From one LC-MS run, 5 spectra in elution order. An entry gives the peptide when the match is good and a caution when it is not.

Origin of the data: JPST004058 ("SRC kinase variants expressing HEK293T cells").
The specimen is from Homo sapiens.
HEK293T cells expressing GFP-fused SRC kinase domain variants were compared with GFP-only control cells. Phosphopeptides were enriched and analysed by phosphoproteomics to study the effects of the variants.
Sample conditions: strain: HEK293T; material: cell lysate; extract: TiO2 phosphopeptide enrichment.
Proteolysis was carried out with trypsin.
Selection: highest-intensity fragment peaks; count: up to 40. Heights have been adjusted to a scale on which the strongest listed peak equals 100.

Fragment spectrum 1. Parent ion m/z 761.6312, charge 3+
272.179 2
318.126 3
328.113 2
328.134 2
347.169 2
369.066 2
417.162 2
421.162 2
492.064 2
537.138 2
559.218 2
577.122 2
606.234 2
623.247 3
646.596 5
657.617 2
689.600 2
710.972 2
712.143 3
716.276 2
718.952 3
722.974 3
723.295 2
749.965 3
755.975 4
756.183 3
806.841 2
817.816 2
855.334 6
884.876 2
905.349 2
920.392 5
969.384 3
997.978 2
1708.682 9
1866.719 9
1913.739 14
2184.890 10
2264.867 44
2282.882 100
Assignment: ESEAGTGSSEHEDGEREGS[Phospho]PR
Confidence: moderate
Identified fragments: a3 at 318.126 | b3-H2O at 328.113 | b4 at 417.162 | y3-H2O at 421.162 | y10^2+ at 606.234 | y19^3+ at 689.600 | y14-NH3^2+ at 817.816 | y17-H3PO4^2+ at 884.876 | y16^2+ at 905.349 | y18-H3PO4^2+ at 920.392 | y18^2+ at 969.384 | y15 at 1708.682 | y17 at 1866.719 | b19-H3PO4 at 1913.739 | precursor at 2282.882

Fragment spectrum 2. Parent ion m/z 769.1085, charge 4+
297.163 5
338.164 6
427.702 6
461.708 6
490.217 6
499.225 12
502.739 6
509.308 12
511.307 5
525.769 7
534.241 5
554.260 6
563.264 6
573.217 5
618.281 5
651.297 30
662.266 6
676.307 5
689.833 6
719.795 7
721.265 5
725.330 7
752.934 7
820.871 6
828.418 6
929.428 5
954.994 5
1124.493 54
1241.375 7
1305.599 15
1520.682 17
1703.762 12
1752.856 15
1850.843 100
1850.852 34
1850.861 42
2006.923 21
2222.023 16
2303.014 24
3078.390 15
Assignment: EHASIDAQSGAGVPNPSTSAS[Phospho]PKKS[Phospho]PPPAK
Confidence: weak
Alternative assignments: EHASIDAQSGAGVPNPSTS[Phospho]ASPKKS[Phospho]PPPAK (very weak); EHASIDAQSGAGVPNPS[Phospho]TSASPKKS[Phospho]PPPAK (very weak)
Localization is not certain.
Identified fragments (best match): y5 at 509.308 | b11^2+ at 534.241 | y6 at 676.307 | y16-H3PO4^2+ at 828.418 | b12 at 1124.493 | y17-H3PO4 at 1752.856 | y17 at 1850.843 | y19 at 2006.923 | y22 at 2222.023

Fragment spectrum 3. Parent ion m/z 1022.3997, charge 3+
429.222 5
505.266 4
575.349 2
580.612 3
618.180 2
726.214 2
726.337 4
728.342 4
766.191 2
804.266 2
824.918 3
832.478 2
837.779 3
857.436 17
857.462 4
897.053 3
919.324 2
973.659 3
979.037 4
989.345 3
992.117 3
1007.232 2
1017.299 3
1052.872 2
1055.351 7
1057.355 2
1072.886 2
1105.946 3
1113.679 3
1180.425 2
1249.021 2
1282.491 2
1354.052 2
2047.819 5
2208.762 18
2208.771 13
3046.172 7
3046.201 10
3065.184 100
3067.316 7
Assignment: DEDEEDEEDKEEDEEEDVPGQAKDEL
Confidence: weak
Identified fragments: y8^2+ at 429.222 | b5 at 618.180 | b13^2+ at 804.266 | y8 at 857.436 | b17^2+ at 1055.351 | b18 at 2208.762 | precursor at 3065.184

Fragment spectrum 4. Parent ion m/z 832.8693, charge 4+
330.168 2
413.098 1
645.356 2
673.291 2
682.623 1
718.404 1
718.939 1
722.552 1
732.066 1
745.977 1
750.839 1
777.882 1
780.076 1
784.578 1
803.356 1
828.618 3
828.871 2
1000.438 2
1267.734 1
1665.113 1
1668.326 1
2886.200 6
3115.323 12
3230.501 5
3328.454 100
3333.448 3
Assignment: TIDLGAAAHYTGDKAS[Phospho]PDQNASTHT[Phospho]PQSSVK
Confidence: very weak
Alternative assignments: TIDLGAAAHYTGDKAS[Phospho]PDQNAS[Phospho]THTPQSSVK (very weak); TIDLGAAAHYTGDKAS[Phospho]PDQNAST[Phospho]HTPQSSVK (very weak); TIDLGAAAHYT[Phospho]GDKASPDQNASTHT[Phospho]PQSSVK (very weak)
Localization is not certain.
Identified fragments (best match): b3 at 330.168 | y6 at 645.356 | b16-H3PO4^2+ at 777.882 | precursor-NH3^4+ at 828.618 | precursor-NH3^4+ isotope at 828.871 | y28^3+ at 1000.438 | y27 at 2886.200 | precursor at 3328.454

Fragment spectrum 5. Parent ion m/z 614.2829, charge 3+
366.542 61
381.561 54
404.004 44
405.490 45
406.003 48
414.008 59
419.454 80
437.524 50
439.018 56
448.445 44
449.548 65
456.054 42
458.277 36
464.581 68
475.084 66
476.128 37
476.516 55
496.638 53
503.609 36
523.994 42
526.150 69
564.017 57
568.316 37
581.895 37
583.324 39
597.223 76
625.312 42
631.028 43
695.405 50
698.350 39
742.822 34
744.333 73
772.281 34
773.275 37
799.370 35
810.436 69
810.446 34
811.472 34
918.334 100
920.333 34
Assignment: DLKPENLLFDEY[Phospho]HK
Confidence: weak
Identified fragments: y11^2+ at 742.822 | b7 at 810.436 | y6 at 918.334